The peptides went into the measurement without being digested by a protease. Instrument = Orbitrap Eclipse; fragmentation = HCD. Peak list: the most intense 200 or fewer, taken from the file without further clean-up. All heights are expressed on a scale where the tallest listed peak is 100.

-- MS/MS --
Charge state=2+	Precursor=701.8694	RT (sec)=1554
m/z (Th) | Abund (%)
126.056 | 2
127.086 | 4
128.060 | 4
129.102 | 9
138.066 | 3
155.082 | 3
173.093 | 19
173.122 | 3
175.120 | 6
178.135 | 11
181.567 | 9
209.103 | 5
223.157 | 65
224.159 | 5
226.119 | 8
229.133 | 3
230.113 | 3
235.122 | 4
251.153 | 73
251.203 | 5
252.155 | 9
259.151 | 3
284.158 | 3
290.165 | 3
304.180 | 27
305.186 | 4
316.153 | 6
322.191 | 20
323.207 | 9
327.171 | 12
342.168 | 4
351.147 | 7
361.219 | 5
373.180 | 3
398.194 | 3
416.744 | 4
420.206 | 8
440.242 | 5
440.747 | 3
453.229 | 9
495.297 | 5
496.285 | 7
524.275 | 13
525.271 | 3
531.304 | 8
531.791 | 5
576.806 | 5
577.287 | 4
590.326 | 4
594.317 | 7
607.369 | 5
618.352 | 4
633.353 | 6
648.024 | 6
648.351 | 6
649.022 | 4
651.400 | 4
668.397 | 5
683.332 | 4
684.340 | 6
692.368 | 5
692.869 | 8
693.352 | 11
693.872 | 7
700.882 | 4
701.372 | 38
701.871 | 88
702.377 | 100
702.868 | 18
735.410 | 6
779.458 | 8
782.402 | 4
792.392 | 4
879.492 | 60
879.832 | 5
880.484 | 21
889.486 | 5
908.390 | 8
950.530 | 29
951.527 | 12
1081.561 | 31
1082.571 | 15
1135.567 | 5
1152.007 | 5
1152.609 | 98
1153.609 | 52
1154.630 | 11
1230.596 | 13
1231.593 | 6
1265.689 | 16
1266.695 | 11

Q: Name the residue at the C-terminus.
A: R = arginine.

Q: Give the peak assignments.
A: {"1152.609": "y11", "251.153": "b2", "223.157": "a2", "879.492": "y8", "1153.609": "y11 M+1", "1081.561": "y10", "950.530": "y9", "304.180": "b3-H2O", "322.191": "b3", "1265.689": "y12", "1082.571": "y10 M+1", "524.275": "b5", "951.527": "y9 M+1", "1266.695": "y12 M+1", "693.352": "precursor-NH3 2+", "453.229": "b4", "252.155": "b2 M+1", "420.206": "int. APNH", "692.869": "precursor-H2O 2+", "175.120": "y1", "633.353": "y12 2+", "668.397": "y6", "1135.567": "y11-NH3", "440.242": "y8 2+", "576.806": "y11 2+", "361.219": "y3", "224.159": "a2 M+1", "305.186": "b3-H2O M+1", "440.747": "y8 2+ M+1"}

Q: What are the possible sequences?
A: HLAMAPNHAVVSR
How sure: near certain, 99%

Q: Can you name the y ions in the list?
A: y1, y3, y6, y8, y9, y10, y11 and y12.